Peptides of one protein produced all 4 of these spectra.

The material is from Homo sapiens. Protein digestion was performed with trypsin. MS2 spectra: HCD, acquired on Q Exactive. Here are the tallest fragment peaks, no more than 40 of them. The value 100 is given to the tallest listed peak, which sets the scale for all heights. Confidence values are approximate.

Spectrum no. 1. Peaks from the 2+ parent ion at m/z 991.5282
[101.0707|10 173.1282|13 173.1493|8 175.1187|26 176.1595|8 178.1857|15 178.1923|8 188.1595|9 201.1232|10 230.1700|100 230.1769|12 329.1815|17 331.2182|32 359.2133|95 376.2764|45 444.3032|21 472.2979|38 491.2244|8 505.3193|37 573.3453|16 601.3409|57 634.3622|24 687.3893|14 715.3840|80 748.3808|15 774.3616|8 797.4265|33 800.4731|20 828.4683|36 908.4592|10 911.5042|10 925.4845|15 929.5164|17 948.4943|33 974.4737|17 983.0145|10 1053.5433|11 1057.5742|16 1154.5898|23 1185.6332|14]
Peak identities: 376.2764 -> y1, 505.3193 -> y2, 634.3622 -> y3, 797.4265 -> y4, 925.4845 -> y5, 1053.5433 -> y6, 1154.5898 -> y7, 359.2133 -> b1, 472.2979 -> b2, 601.3409 -> b3, 715.3840 -> b4, 828.4683 -> b5, 929.5164 -> b6, 1057.5742 -> b7, 1185.6332 -> b8, 908.4592 -> y5-NH3, 911.5042 -> b6-H2O, 331.2182 -> a1, 444.3032 -> a2, 573.3453 -> a3, 687.3893 -> a4, 800.4731 -> a5, 983.0145 -> p-NH3(2+), 329.1815 -> internal NLT, 101.0707 -> imm Q, 230.1700 -> cleaved tag
Call: [TMT6plex]-EIENLTQQYEEK[TMT6plex] (almost certain)

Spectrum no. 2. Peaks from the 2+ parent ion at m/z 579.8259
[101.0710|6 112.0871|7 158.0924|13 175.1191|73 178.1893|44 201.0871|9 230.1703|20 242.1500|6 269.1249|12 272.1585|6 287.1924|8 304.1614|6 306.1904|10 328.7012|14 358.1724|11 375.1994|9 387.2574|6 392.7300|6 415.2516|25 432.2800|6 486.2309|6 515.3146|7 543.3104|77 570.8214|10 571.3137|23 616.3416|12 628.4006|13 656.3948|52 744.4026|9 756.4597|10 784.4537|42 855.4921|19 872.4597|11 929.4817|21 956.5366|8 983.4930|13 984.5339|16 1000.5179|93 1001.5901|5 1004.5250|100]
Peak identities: 175.1191 -> y1, 304.1614 -> y2, 375.1994 -> y3, 616.3416 -> y5, 744.4026 -> y6, 872.4597 -> y7, 287.1924 -> b1, 415.2516 -> b2, 543.3104 -> b3, 656.3948 -> b4, 784.4537 -> b5, 855.4921 -> b6, 984.5339 -> b7, 158.0924 -> y1-NH3, 358.1724 -> y3-NH3, 486.2309 -> y4-NH3, 387.2574 -> a2, 515.3146 -> a3, 628.4006 -> a4, 756.4597 -> a5, 956.5366 -> a7, 570.8214 -> p-H2O(2+), 571.3137 -> p-NH3(2+), 201.0871 -> internal AE, 242.1500 -> internal QL, 101.0710 -> imm Q, 112.0871 -> imm R-NH3, 230.1703 -> cleaved tag
Call: [TMT6plex]-GQQLQAER (almost certain)

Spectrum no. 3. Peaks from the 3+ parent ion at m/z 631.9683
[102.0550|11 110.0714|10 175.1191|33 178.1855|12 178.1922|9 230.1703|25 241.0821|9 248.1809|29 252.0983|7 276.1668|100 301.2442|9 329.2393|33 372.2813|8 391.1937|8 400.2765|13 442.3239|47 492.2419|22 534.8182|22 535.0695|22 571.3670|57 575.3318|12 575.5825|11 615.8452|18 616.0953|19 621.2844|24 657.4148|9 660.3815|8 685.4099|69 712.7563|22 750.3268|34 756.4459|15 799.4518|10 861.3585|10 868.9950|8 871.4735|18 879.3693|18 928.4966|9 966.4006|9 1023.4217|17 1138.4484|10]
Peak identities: 175.1191 -> y1, 276.1668 -> y2, 391.1937 -> y3, 492.2419 -> y4, 621.2844 -> y5, 750.3268 -> y6, 879.3693 -> y7, 966.4006 -> y8, 1023.4217 -> y9, 1138.4484 -> y10, 329.2393 -> b1, 442.3239 -> b2, 571.3670 -> b3, 685.4099 -> b4, 756.4459 -> b5, 871.4735 -> b6, 928.4966 -> b7, 861.3585 -> y7-H2O, 301.2442 -> a1, 657.4148 -> a4, 102.0550 -> imm E, 230.1703 -> cleaved tag
Call: [TMT6plex]-VIENADGSEEETDTR (almost certain)

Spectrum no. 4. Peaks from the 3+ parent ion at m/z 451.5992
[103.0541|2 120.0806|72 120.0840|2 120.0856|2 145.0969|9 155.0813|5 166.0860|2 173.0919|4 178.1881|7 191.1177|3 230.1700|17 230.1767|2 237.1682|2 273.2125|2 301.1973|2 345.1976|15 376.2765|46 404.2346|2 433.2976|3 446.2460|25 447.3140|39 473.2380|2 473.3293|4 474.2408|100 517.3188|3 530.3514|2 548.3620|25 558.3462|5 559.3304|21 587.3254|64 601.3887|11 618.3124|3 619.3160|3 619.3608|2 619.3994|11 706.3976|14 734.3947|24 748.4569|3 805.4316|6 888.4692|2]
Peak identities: 376.2765 -> y1, 447.3140 -> y2, 548.3620 -> y3, 619.3994 -> y4, 345.1976 -> b1, 474.2408 -> b2, 587.3254 -> b3, 734.3947 -> b4, 805.4316 -> b5, 530.3514 -> y3-H2O, 601.3887 -> y4-H2O, 301.1973 -> y4-H2O(2+), 748.4569 -> y5-H2O, 888.4692 -> b6-H2O, 446.2460 -> a2, 559.3304 -> a3, 706.3976 -> a4, 145.0969 -> internal AT-CO, 155.0813 -> internal AT-H2O, 173.0919 -> internal AT, 120.0806 -> imm F, 230.1700 -> cleaved tag
Call: [TMT6plex]-DEIFATAK[TMT6plex] (almost certain)

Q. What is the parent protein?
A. Myosin-11 (MYH11, P35749).